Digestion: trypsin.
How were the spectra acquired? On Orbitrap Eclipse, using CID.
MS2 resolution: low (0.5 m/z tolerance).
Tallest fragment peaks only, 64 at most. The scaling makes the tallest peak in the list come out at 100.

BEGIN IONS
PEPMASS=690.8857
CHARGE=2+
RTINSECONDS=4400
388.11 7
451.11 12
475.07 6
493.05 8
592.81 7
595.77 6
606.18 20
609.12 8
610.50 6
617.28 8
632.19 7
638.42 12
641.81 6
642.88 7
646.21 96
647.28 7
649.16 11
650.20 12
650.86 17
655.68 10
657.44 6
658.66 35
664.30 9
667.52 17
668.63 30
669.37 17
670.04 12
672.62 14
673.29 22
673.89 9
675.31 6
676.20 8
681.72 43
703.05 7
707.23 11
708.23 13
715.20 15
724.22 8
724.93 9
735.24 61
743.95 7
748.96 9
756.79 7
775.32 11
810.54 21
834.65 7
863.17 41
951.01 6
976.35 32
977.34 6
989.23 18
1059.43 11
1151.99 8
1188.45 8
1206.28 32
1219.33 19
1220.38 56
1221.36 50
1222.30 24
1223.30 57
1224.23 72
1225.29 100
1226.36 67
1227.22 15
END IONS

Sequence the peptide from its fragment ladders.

The precursor is at m/z 690.8857, its charge is 2+, and its neutral mass is 1379.757 Da.

y series from the C-terminal end, starting value H2O + H+ (19.018):
y 646.21: +627.19 = a gap (residues unknown)
y 775.32: +129.11 = E
y 989.23: +213.91 = a gap (could be D + V, or L/I + T, in either order)
Taking the last y ion from MH+ leaves 391.53 = S with the terminal +304.21

b series, N-terminal residue first, counted from a proton (1.007):
b2 493.05: +492.04 = a gap (could be G + M, or S + T, after taking off the terminal +304.21, in either order)
b3 606.18: +113.13 = L/I
b4 735.24: +129.06 = E
b5 863.17: +127.93 = Q
b6 976.35: +113.18 = L/I
Delta mass, final b ion to full peptide (MH+ minus water): 386.40 = a gap (residues unknown)

Between the cleavages of b 493.05 and y 989.23, by the precursor mass: 100.51 = T

Sequence with mass gaps: (+304.21)-STLEQL(386.40 Da). L stands for leucine or isoleucine, which have the same mass.

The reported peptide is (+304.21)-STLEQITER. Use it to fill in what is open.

386.40 = TER (calculated 386.191)
The peptide's calculated mass is 1379.758 Da.

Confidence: 99%
Peak identities: 475.07 (b2-H2O), 493.05 (b2), 606.18 (b3), 646.21 (y5), 647.28 (y5 isotope), 681.72 (parent-H2O^2), 707.23 (a4), 735.24 (b4), 775.32 (y6), 863.17 (b5), 976.35 (b6), 977.34 (b6 isotope), 989.23 (y8), 1059.43 (b7-H2O), 1188.45 (b8-H2O)